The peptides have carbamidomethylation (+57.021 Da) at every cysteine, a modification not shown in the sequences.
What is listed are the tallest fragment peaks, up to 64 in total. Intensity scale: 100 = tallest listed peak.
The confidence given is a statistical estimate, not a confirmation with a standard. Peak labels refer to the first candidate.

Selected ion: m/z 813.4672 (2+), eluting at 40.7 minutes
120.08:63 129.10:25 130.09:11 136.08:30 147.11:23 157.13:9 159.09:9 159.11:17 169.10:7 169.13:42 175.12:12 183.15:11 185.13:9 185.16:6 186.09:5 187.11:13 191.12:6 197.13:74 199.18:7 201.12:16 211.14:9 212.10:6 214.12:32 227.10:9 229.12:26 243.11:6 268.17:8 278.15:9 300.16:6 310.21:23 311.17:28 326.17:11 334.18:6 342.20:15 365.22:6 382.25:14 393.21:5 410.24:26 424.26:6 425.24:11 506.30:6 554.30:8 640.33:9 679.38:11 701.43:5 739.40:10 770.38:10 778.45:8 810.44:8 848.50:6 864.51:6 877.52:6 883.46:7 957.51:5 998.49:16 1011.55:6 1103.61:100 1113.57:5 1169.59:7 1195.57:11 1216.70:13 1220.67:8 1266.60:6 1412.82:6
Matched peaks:
- y1, 147.11
- y3, 365.22
- y6, 679.38
- y7, 778.45
- y8, 877.52
- y10, 1103.61
- y11, 1216.70
- y13, 1412.82
- b2, 214.12
- b3, 311.17
- b4, 410.24
- b8, 848.50
- y1-H2O, 129.10
- y1-NH3, 130.09
- b4-NH3, 393.21
- b5-NH3, 506.30
- a4, 382.25
- PVI internal, 310.21
- PEV internal, 326.17
- NPVI internal, 424.26
- PEVV internal, 425.24
- PEVVSQ internal, 640.33
- immonium F, 120.08
Best candidate: VNPVIPEVVSQVAFK (prob. 99%)
Modified residues: none
Elemental formula: C76H124N18O21
Precursor error: +0.6 ppm
Share of listed intensity explained: 48%
Bond coverage: 9 of 14
Measured neutral mass: 1624.920 Da
Residues whose order the peaks leave open: V1-N2, P6-E7, S10-V12, A13-F14

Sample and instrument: Protease: trypsin. Mass spectrometer Q Exactive HF, fragmentation HCD.